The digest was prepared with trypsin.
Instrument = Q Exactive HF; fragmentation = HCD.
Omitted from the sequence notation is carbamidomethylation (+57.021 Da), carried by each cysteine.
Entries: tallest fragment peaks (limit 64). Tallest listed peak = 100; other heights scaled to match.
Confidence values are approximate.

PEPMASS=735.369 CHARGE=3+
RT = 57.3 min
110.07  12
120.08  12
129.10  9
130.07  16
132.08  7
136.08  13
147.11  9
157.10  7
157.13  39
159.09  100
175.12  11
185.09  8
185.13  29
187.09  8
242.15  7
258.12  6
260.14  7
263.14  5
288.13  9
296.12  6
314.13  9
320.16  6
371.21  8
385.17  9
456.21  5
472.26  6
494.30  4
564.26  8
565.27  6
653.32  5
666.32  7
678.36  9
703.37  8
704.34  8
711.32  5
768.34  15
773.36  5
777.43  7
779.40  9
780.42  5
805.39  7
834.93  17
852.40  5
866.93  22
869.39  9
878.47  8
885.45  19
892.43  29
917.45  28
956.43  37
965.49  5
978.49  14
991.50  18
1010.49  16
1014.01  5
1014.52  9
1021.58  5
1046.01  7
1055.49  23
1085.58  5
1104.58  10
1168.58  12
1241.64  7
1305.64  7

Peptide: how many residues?
Peptide length = 19 residues.

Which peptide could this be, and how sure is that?
LAWTGIQEHLVSTGFNQM(+15.99)R, very strong

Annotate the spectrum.
  159.09 imm. W
  157.13 a2
  956.43 y8
  185.13 b2
  892.43 y8-CH4SO
  917.45 y16^2+
  1055.49 y9
  866.93 y15^2+
  885.45 y16-CH4SO^2+
  991.50 y9-CH4SO
  834.93 y15-CH4SO^2+
  1010.49 y17^2+
  768.34 y6
  978.49 y17-CH4SO^2+
  120.08 imm. F
  1168.58 y10
  110.07 imm. H
  175.12 y1
  1104.58 y10-CH4SO
  288.13 WT internal
  869.39 y7
  704.34 y6-CH4SO
  564.26 y4
  371.21 b3
  260.14 WT-CO internal
  1046.01 y18^2+
  805.39 y7-CH4SO
  1241.64 y11-CH4SO
  242.15 IQ internal
  1305.64 y11
  258.12 AW internal
  472.26 b4
  653.32 y11^2+
  773.36 y13-NH3^2+
  1014.01 y18-CH4SO^2+
  711.32 y5

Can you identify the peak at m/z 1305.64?
It is y11 at m/z 1305.64: the last 11 residues (HLVSTGFNQMR), charge 1+.

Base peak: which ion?
The identity of the m/z 159.09 peak is imm. W: the immonium ion of tryptophan.

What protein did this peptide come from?
Coronin-7 (Coro7, Q9D2V7), residues 218 to 236.